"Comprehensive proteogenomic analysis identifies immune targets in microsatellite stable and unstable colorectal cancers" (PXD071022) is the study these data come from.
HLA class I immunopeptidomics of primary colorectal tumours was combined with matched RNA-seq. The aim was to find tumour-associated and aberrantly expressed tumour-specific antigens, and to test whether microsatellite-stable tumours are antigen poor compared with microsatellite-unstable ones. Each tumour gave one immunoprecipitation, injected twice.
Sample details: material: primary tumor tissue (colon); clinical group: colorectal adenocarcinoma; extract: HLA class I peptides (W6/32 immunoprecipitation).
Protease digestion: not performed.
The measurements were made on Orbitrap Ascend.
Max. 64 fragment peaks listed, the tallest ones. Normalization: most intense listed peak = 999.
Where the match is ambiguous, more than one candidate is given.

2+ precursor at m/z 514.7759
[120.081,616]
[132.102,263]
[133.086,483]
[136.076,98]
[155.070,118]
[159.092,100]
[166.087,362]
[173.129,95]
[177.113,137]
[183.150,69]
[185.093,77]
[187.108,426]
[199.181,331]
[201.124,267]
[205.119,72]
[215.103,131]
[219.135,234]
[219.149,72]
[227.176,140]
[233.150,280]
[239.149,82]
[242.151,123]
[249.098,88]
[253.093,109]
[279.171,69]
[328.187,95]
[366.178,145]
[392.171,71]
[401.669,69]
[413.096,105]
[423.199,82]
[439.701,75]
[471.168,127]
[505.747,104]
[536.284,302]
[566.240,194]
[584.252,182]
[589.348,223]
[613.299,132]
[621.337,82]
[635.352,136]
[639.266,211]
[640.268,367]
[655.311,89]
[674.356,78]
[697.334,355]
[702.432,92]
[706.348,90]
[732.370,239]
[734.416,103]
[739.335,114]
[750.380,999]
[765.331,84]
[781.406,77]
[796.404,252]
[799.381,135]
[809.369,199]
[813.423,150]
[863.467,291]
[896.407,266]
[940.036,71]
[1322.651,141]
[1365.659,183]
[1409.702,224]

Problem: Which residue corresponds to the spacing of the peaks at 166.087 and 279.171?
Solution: The distance between the peaks is 113.084, which fits the residue mass of leucine or isoleucine (L/I), 113.084.

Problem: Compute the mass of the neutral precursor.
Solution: 1027.537 Da = 2 × (m/z − 1.00728).

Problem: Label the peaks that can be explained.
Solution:
166.087 → y1+
279.171 → y2+
366.178 → b3+
423.199 → b4+
536.284 → b5+
635.352 → b6+
750.380 → b7+
863.467 → b8+
249.098 → b2-H2O+
732.370 → b7-H2O+
328.187 → int IVD
120.081 → imm. F

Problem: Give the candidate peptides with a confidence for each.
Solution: EHVGIVDIF (confidence 0.99)
Another precursor seems to contribute: DHMSLIVTI (2+), giving y1+ 132.102, y2+ 233.150, b2+ 253.093, b4+ 471.168, b5+ 584.252, b6+ 697.334, b7+ 796.404